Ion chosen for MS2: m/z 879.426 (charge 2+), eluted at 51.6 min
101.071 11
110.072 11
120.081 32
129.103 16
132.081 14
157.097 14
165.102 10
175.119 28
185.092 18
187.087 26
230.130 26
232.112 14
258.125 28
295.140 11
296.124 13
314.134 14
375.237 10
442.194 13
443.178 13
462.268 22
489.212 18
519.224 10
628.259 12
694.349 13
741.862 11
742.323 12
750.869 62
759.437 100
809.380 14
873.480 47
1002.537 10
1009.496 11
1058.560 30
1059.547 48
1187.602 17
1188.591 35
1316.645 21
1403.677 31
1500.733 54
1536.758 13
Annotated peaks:
101.071 → Imm-Q
157.097 → internal PS-CO
175.119 → y1
185.092 → internal PS
230.130 → a2
258.125 → b2
375.237 → y3
442.194 → internal PSQE
462.268 → y4
628.259 → internal PSQEGQ(+0.98)
741.862 → y14-H2O^2+
750.869 → y14^2+
759.437 → y7
873.480 → y8
1059.547 → y10
1188.591 → y11
1316.645 → y12
1403.677 → y13
1500.733 → y14
Sequence: AWPSQEGQ(+0.98)NPSLSSIR (0.90); AWPSQ(+0.98)EGQNPSLSSIR (0.05)
Modifications: deamidation on Q8
Matched intensity: 65%
Cleavages seen: 10 of 15
Source protein: Carbamoyl-phosphate synthase [ammonia], mitochondrial (CPS1, P31327)
Residues: 1409-1424
Protein's organism: Homo sapiens
Order not fixed by the main ion series: A1-W2, G7-Q8, P10-L12, S14-I15

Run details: The sample material stems from Homo sapiens. Sample conditions: material: liver tissue; method: LC-MS/MS, Q Exactive HF. Ion dissociation was performed by HCD.